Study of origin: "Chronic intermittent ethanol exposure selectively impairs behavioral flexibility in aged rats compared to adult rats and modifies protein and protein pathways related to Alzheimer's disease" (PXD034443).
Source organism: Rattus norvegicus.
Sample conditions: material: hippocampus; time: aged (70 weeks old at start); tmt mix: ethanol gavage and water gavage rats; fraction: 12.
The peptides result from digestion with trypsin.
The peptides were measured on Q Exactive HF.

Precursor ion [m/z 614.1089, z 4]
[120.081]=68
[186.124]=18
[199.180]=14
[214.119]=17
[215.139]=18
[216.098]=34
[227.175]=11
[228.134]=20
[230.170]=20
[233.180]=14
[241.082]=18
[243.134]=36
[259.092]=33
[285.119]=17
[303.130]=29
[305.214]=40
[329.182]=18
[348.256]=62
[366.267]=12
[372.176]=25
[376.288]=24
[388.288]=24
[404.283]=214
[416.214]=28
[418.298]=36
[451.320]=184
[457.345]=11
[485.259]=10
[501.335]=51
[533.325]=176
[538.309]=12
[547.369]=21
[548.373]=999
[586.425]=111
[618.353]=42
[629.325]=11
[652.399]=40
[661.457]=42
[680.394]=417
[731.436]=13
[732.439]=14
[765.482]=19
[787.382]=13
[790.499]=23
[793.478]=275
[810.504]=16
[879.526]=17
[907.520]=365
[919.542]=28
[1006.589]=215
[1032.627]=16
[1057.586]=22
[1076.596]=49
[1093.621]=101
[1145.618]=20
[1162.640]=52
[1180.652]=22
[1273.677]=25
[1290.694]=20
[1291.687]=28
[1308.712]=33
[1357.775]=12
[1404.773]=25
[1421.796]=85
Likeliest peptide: [+304.2071]-IDFLNVSSQLLEELPK[+304.2071] (0.99)
Mods: a TMTpro tag on the N-terminus and a TMTpro tag on K16 | Precursor mass error: -0.4 ppm | Explained intensity: 83% | Bond coverage: 15 of 15 | Neutral mass: 2452.406 Da | Stretches of unproven order: none
Assignments:
[120.081]=68 <immonium F>
[186.124]=18 <int(NV-CO)>
[199.180]=14 <int(LL-CO)>
[214.119]=17 <int(NV)>
[215.139]=18 <int(LE-CO)>
[216.098]=34 <int(SQ)>
[227.175]=11 <int(LL)>
[228.134]=20 <int(LN)>
[230.170]=20 <?>
[233.180]=14 <?>
[241.082]=18 <int(EE-H2O)>
[243.134]=36 <int(LE)>
[259.092]=33 <int(EE)>
[285.119]=17 <int(SSQ-H2O)>
[303.130]=29 <int(SSQ)>
[305.214]=40 <intact tag>
[329.182]=18 <int(SQL)>
[348.256]=62 <?>
[366.267]=12 <?>
[372.176]=25 <int(LEE)>
[376.288]=24 <?>
[388.288]=24 <?>
[404.283]=214 <?>
[416.214]=28 <int(SSQL)>
[418.298]=36 <b1>
[451.320]=184 <y1>
[457.345]=11 <?>
[485.259]=10 <int(LLEE)>
[501.335]=51 <?>
[533.325]=176 <b2>
[538.309]=12 <?>
[547.369]=21 <?>
[548.373]=999 <y2>
[586.425]=111 <?>
[618.353]=42 <?>
[629.325]=11 <?>
[652.399]=40 <a3>
[661.457]=42 <y3>
[680.394]=417 <b3>
[731.436]=13 <?>
[732.439]=14 <?>
[765.482]=19 <a4>
[787.382]=13 <?>
[790.499]=23 <y4>
[793.478]=275 <b4>
[810.504]=16 <?>
[879.526]=17 <a5>
[907.520]=365 <b5>
[919.542]=28 <y5>
[1006.589]=215 <b6>
[1032.627]=16 <y6>
[1057.586]=22 <?>
[1076.596]=49 <b7-NH3>
[1093.621]=101 <b7>
[1145.618]=20 <?>
[1162.640]=52 <b8-H2O>
[1180.652]=22 <b8>
[1273.677]=25 <?>
[1290.694]=20 <b9-H2O>
[1291.687]=28 <b9-NH3>
[1308.712]=33 <b9>
[1357.775]=12 <?>
[1404.773]=25 <b10-NH3>
[1421.796]=85 <b10>